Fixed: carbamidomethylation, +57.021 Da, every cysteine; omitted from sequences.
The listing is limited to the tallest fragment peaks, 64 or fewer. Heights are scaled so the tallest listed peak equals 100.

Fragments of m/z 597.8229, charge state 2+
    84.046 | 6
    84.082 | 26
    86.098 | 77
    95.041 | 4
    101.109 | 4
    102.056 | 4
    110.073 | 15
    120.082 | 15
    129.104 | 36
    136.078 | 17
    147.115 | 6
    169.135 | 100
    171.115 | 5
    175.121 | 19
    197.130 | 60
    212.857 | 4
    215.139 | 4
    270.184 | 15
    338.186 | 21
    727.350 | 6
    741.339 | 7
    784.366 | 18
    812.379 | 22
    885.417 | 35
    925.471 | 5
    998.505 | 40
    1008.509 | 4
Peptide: IGVIAGCYVSR
Confidence: 99%
Molecular formula: C52H87N15O15S
Theoretical neutral mass: 1193.6227 Da
Intensity explained: 29%
Bond coverage: 5 of 10
Matched peaks: 86.098 imm(L/I) | 136.078 imm(Y) | 171.115 b2 | 175.121 y1 | 270.184 b3 | 741.339 y6 | 812.379 y7 | 925.471 y8

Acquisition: Sample organism: Borreliella burgdorferi. The sample: strain: B31; time: stationary phase; method: Q Exactive.